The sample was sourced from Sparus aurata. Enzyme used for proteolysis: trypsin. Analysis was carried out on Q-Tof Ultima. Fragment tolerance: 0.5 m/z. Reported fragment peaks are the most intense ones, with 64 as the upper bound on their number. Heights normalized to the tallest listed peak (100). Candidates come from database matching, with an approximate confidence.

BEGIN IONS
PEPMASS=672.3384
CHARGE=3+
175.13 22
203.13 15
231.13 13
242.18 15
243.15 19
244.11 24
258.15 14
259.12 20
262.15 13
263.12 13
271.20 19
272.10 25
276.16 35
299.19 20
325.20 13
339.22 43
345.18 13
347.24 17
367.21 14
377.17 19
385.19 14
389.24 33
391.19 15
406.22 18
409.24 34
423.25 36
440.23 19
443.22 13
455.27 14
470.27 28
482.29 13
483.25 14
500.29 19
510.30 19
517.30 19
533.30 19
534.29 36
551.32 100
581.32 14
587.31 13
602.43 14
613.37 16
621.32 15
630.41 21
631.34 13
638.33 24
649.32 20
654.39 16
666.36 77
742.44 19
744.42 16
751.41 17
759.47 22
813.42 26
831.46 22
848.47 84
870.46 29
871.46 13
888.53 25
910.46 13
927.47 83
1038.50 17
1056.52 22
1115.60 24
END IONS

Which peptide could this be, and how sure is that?
KLFQLEEAEGGFDQFTR
Certainty: 0.99
Not ruled out: none close

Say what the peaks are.
551.32: y4
927.47: y8
666.36: y5
534.29: y4-NH3
423.25: y3
276.16: y2
389.24: b3
813.42: y6
888.53: b7
175.13: y1
759.47: b6
1056.52: y9
630.41: b5
259.12: y2-NH3 or b4(2+)
649.32: y5-NH3
500.29: b4-NH3
742.44: b6-NH3
517.30: b4
533.30: y4-H2O
406.22: y3-NH3
1038.50: y9-H2O
613.37: b5-NH3
242.18: b2
258.15: y2-H2O
910.46: y8-NH3

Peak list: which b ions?
b2, b3, b4, b5, b6 and b7.

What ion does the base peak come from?
m/z 551.32, ion y4, the last 4 residues (QFTR), charge 1+.